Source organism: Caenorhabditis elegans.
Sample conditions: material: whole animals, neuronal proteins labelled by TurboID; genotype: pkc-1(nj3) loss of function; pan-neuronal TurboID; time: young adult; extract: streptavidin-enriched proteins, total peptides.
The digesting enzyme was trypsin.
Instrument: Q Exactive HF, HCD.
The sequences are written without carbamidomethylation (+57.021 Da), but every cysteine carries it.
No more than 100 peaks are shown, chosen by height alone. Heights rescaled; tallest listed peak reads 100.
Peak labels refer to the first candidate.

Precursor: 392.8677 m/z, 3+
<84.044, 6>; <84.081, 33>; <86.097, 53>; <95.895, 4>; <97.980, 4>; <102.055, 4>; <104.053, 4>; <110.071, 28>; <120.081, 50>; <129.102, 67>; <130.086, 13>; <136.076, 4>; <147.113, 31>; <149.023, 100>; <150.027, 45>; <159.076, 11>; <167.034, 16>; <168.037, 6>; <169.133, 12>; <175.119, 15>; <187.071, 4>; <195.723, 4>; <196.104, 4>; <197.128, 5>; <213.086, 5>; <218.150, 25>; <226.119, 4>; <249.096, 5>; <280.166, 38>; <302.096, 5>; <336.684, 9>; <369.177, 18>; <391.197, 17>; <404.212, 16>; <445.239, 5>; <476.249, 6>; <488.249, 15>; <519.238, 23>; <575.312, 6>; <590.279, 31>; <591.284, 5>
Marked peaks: 147.113 [y1 +K], 218.150 [y2 +A], 404.212 [y4 +GE], 519.238 [y5 +D], 590.279 [y6 +A], 391.197 [b3 +FKD], 196.104 [b3^2+], 488.249 [b4 +P], 129.102 [y1-H2O], 130.086 [y1-NH3], 302.096 [int(DGE)], 84.044 [immonium E-H2O], 84.081 [immonium K-NH3], 102.055 [immonium E], 120.081 [immonium F], 591.284 [y6 iso1]
Proposed peptide: FKDPVADGEAK
Conf.: firm, 99%
Mods: none | Chemical formula: C52H81N13O18 | Calculated monoisotopic mass: 1175.5823 Da | Mass error: -0.8 ppm | Explained intensity: 46% | Cleavages seen: 7 of 10 | Protein: V-type proton ATPase catalytic subunit A (vha-13, Q9XW92) | Protein positions: 575-585 | Protein's organism: Caenorhabditis elegans | Measured neutral mass: 1175.581 Da